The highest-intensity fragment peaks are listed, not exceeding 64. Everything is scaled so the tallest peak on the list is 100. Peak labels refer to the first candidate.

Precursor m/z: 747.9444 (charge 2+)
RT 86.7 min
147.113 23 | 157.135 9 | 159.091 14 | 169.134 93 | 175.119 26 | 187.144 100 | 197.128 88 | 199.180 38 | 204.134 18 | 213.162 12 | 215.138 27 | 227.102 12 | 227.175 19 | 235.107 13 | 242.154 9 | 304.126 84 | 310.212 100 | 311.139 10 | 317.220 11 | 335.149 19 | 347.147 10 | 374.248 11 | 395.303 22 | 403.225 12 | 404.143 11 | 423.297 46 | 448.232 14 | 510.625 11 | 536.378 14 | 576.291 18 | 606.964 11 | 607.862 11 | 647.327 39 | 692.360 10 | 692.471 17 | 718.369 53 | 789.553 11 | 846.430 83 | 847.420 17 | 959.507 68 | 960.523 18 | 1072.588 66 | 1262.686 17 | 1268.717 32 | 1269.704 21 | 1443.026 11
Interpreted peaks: 175.119: y1 +R, 335.149: y2 +C[+57.0215], 448.232: y3 +L, 576.291: y4 +Q, 647.327: y5 +A, 718.369: y6 +A, 846.430: y7 +Q, 959.507: y8 +I, 1072.588: y9 +L, 1268.717: y11 +PV, 227.175: b2 +LL, 423.297: b4 +PV, 536.378: b5 +L, 199.180: a2, 395.303: a4, 310.212: internal LPV
Suggested sequence: LLPVLIQAAQLC[+57.0215]R 0.99
PTMs: carbamidomethylation on C12; Explained intensity: 48%; Bonds covered: 10 of 12; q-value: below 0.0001; Protein: Signal recognition particle subunit SRP72 (SRP72, E1BB38); Observed mass: 1493.874 Da

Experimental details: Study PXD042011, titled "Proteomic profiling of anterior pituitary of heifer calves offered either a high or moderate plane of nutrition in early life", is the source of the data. The analysed material came from Bos taurus. The sample: material: anterior pituitary; time: 21 weeks of age. Proteins were subjected to digestion with trypsin. Setup: Q Exactive HF, HCD.